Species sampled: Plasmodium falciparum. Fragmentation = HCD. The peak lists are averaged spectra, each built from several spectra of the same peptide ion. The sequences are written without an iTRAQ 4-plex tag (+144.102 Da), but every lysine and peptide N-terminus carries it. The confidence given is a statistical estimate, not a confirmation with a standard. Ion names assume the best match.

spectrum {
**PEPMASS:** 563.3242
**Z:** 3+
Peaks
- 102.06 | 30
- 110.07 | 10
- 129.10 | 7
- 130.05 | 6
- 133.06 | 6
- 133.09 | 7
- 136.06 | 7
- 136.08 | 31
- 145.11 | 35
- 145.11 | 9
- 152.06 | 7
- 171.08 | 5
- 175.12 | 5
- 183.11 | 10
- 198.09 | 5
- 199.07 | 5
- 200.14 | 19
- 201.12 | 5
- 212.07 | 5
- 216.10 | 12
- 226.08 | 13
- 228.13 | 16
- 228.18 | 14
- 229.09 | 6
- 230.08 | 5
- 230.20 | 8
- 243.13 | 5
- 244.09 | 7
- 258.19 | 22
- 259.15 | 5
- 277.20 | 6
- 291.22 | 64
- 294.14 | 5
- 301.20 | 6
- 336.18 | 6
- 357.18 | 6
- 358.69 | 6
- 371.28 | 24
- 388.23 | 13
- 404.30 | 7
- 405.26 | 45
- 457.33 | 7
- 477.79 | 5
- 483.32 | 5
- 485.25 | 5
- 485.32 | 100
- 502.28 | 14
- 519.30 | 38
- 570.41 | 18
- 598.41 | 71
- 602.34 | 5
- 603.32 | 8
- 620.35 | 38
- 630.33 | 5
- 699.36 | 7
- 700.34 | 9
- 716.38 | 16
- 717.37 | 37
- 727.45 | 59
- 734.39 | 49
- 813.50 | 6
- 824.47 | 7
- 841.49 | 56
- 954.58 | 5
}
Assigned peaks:
m/z 291.22: y1 +K
m/z 405.26: y2 +N
m/z 519.30: y3 +N
m/z 620.35: y4 +T
m/z 734.39: y5 +N
m/z 258.19: b1 +I
m/z 371.28: b2 +I
m/z 485.32: b3 +N
m/z 598.41: b4 +L
m/z 727.45: b5 +E
m/z 841.49: b6 +N
m/z 954.58: b7 +I
m/z 388.23: y2-NH3
m/z 502.28: y3-NH3
m/z 602.34: y4-H2O
m/z 603.32: y4-NH3
m/z 716.38: y5-H2O
m/z 717.37: y5-NH3
m/z 358.69: y5-H2O^2
m/z 824.47: b6-NH3
m/z 230.20: a1
m/z 457.33: a3
m/z 570.41: a4
m/z 813.50: a6
m/z 198.09: NT-H2O internal
m/z 200.14: IN-CO internal
m/z 216.10: NT internal
m/z 226.08: EN-H2O internal
m/z 228.13: IN internal
m/z 229.09: NN internal
m/z 243.13: LE internal
m/z 244.09: EN internal
m/z 357.18: NLE internal
m/z 102.06: E immonium
m/z 145.11: cleaved tag
ID: IINLENINTNNK 99%
PTMs: only the fixed ones
Theoretical neutral mass: 1686.9508 Da
Order not fixed by the main ion series: none